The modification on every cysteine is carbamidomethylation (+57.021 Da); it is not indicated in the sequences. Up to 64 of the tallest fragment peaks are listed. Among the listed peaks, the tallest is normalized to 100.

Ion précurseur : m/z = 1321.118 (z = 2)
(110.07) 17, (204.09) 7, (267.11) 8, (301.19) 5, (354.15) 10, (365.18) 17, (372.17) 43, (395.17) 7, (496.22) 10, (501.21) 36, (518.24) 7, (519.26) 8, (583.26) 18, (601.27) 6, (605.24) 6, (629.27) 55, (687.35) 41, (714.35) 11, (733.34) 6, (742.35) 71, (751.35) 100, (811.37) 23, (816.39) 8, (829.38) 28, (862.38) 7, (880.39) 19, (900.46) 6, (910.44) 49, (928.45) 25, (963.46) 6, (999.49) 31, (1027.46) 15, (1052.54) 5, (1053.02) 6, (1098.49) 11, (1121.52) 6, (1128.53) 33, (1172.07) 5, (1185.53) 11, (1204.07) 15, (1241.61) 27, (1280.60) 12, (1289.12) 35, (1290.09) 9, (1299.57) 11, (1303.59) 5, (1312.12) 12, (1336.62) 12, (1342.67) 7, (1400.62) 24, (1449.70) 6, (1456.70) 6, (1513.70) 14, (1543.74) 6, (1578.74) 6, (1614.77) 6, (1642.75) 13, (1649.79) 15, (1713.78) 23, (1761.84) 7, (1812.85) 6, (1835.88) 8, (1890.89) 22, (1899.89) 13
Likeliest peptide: AYHEQLSVAEITNSAFEPASMM(+15.99)AK - 0.98
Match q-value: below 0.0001; Observed mass: 2640.221 Da
Fragment matches: y3 at 365.18, y4 at 496.22, y5 at 583.26, y7 at 751.35, y8 at 880.39, y9 at 1027.46, y10 at 1098.49, y11 at 1185.53, y12 at 1299.57, y13 at 1400.62, y14 at 1513.70, y15 at 1642.75, y16 at 1713.78, y17 at 1812.85, y18 at 1899.89, y22++ at 1204.07, b3 at 372.17, b4 at 501.21, b5 at 629.27, b6 at 742.35, b7 at 829.38, b8 at 928.45, b9 at 999.49, b10 at 1128.53, b11 at 1241.61, b12 at 1342.67, b13 at 1456.70, b14 at 1543.74, b15 at 1614.77, b16 at 1761.84, b17 at 1890.89, y3-CH4SO at 301.19, y5-CH4SO at 519.26, y7-CH4SO at 687.35, y7-H2O at 733.34, y8-CH4SO at 816.39, y8-H2O at 862.38, y9-CH4SO at 963.46, y11-CH4SO at 1121.52, y13-CH4SO at 1336.62, y14-CH4SO at 1449.70, y15-CH4SO at 1578.74, y16-CH4SO at 1649.79, y18-CH4SO at 1835.88, y22-CH4SO++ at 1172.07, b3-H2O at 354.15, b7-H2O at 811.37, b8-H2O at 910.44, a5 at 601.27, a6 at 714.35, a8 at 900.46, precursor-CH4SO++ at 1289.12, precursor-H2O++ at 1312.12, internal-HE at 267.11, internal-HEQ at 395.17, internal-PASMM(+15.99)A at 605.24, immonium H at 110.07

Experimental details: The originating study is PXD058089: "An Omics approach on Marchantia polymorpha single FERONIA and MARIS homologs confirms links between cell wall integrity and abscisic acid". Organism(s): Marchantia polymorpha. Sample conditions: run type: fraction series; material: thallus with rhizoids; pooled conditions: Tak-1, Tak-2, Mpfer-1, Mpmri-1; extract: strong cation exchange fractionation; fraction: SCX fraction 8. For digestion, trypsin was used. The mass spectrometer used was Q Exactive Plus, with HCD as the fragmentation method.